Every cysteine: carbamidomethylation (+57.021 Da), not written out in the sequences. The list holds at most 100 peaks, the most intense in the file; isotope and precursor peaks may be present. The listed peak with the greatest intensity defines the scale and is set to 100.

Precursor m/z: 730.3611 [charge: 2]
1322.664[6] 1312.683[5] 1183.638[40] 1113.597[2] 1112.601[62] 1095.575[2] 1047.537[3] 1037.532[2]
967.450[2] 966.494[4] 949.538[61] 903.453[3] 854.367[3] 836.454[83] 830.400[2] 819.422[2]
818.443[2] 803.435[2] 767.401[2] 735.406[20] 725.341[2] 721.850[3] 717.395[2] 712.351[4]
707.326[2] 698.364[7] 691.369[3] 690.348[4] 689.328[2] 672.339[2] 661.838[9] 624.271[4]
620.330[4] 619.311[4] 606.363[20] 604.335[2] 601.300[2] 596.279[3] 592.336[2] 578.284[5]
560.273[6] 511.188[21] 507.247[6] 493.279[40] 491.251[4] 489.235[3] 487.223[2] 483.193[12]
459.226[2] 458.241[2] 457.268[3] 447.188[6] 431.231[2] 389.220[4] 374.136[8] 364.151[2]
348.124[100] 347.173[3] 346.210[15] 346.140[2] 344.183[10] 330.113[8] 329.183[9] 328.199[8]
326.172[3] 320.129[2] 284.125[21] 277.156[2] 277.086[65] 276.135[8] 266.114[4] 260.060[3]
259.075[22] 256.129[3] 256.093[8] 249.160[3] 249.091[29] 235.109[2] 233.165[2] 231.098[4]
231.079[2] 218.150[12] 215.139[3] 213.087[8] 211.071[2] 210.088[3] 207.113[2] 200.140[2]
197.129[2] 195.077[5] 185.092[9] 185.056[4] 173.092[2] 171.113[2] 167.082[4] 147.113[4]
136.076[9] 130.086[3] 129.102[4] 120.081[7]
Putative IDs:
1. M(+15.99)EAYITEIFQAK (confidence 99%)
Mods: oxidation on M1
Calculated monoisotopic mass: 1458.7065 Da
Precursor error: +0.8 ppm
Share of listed intensity explained: 85%
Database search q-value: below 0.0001
Source protein: Aldehyde dehydrogenase (KIW84_071226, A0A9D4ZSW1)
Position in protein: 126-137
Order taken from the database: none
Peaks accounted for:
y(1): 147.113
y(2): 218.150
y(3): 346.210
y(4): 493.279
y(5): 606.363
y(6): 735.406
y(7): 836.454
y(8): 949.538
y(9): 1112.601
y(10): 1183.638
y(11): 1312.683
b(2): 277.086
b(3): 348.124
b(4): 511.188
b(5): 624.271
b(7): 854.367
b(8): 967.450
y(1)-H2O: 129.102
y(1)-NH3: 130.086
y(2)-H2O: 200.140
y(3)-H2O: 328.199
y(3)-NH3: 329.183
y(6)-H2O: 717.395
y(7)-H2O: 818.443
y(7)-NH3: 819.422
y(9)-NH3: 1095.575
b(2)-CH4SO: 213.087
b(2)-H2O: 259.075
b(3)-CH4SO: 284.125
b(3)-H2O: 330.113
b(4)-CH4SO: 447.188
b(5)-CH4SO: 560.273
b(8)-CH4SO: 903.453
a(2): 249.091
a(3): 320.129
a(4): 483.193
a(5): 596.279
parent-CH4SO++: 698.364
parent-NH3++: 721.850
internal-IT-H2O: 197.129
internal-AY-CO: 207.113
internal-IT: 215.139
internal-TE: 231.098
internal-AY: 235.109
internal-YI-CO: 249.160
internal-FQ: 276.135
internal-YI: 277.156
internal-ITE-H2O: 326.172
internal-ITE: 344.183
internal-EAY-H2O: 346.140
internal-FQA: 347.173
internal-EAY: 364.151
internal-IFQ: 389.220
internal-ITEI: 457.268
internal-TEIF: 491.251
internal-YITE: 507.247
imm. F: 120.081
imm. Y: 136.076
y(9) isotope: 1113.597

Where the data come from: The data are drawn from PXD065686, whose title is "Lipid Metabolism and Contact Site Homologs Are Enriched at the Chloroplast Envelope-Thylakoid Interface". Organism(s): Lathyrus oleraceus. The sample: material: chloroplast membrane fraction; extract: sucrose gradient membrane fraction, in-gel tryptic digest. Digestion: trypsin. Spectrometer: Orbitrap Eclipse.